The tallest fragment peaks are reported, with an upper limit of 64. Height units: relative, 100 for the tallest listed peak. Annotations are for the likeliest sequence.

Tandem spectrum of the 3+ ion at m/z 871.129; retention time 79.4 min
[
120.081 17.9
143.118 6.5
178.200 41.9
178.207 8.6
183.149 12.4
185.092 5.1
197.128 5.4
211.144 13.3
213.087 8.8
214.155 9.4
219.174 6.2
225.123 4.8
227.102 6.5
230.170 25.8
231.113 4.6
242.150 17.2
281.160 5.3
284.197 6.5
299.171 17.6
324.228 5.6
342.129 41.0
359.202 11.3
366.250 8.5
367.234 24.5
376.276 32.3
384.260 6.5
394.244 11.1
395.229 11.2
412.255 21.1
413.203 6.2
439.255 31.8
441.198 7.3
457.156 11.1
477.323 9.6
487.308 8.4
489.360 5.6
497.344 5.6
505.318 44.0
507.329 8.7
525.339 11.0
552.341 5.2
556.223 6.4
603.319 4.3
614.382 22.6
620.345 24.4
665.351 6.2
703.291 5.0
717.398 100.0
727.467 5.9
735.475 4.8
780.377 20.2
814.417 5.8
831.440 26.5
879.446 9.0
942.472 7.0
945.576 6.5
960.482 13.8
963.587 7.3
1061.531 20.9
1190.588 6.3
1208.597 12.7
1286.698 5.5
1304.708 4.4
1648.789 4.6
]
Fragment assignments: y1 +K[+229.1629] at 376.276, y2 +E at 505.318, y3 +D at 620.345, y4 +P at 717.398, y4(2+) at 359.202, y5 +N at 831.440, y6 +E at 960.482, y7 +T at 1061.531, y8 +F at 1208.597, y12 at 1648.789, b2 +QL at 242.150, b3 +G at 299.171, b4 +I at 412.255, b5 +I at 525.339, b7 +PL at 735.475, b9 +LD at 963.587, b12 +PED at 1304.708, y2-H2O at 487.308, y3-NH3 at 603.319, y5-NH3 at 814.417, y6-H2O at 942.472, y8-H2O at 1190.588, b2-NH3 at 225.123, b3-H2O at 281.160, b4-H2O at 394.244, b4-NH3 at 395.229, b5-H2O at 507.329, b9-H2O at 945.576, b12-H2O at 1286.698, a2 at 214.155, a4 at 384.260, a5 at 497.344, int. IP-CO at 183.149, int. DP-CO at 185.092, int. IP at 211.144, int. DP at 213.087, int. PE at 227.102, int. LGI at 284.197, int. IIP at 324.228, int. DPE at 342.129, int. PLLD at 439.255, int. PEDV at 441.198, int. DPED at 457.156, int. PLLDPE at 665.351, immonium F at 120.081, whole tag at 230.170
Peptide candidates:
1. QLGIIPLLDPEDVFTENPDEK[+229.1629] (0.99)
Molecular formula: C115[13C]4H188N25[15N]O39
Theoretical neutral mass: 2610.3632 Da
Explained intensity: 77%
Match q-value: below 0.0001
Protein match: Spectrin beta chain, erythrocytic (Sptb, P15508)
Protein positions: 244-264

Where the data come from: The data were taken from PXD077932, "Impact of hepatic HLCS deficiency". Origin (species): Mus musculus. Conditions of this sample: run type: fraction series; material: liver; genotype: Hlcs floxed; time: 24 h fasted; tmt mix: eGFP-injected control and iCre-injected Hlcs liver knockout; fraction: 16. Proteolysis: trypsin. The instrument in this experiment was Orbitrap Fusion Lumos; ions were fragmented by HCD.